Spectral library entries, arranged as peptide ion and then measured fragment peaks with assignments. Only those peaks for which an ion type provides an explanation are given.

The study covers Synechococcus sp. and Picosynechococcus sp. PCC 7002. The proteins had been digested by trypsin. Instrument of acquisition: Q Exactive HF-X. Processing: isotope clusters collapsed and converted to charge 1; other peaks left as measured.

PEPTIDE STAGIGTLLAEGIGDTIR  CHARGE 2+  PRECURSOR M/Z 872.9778
228.134|0.052 [internal-GIG]
242.113|0.109 [b3-H2O]
299.134|0.118 [b4-H2O]
317.144|0.324 [b4]
389.250|0.181 [y3]
402.234|0.146 [a5]
412.218|0.048 [b5-H2O]
430.227|0.066 [b5]
561.299|0.218 [y5]
570.286|0.061 [b7-H2O]
683.368|0.063 [b8-H2O]
731.401|0.355 [y7]
860.444|0.284 [y8]
931.481|0.658 [y9]
1044.564|0.596 [y10]
1157.649|0.232 [y11]
1258.685|0.220 [y12]
1315.715|1.000 [y13]
1485.809|0.044 [y15]
Assignment confidence: secure, 99%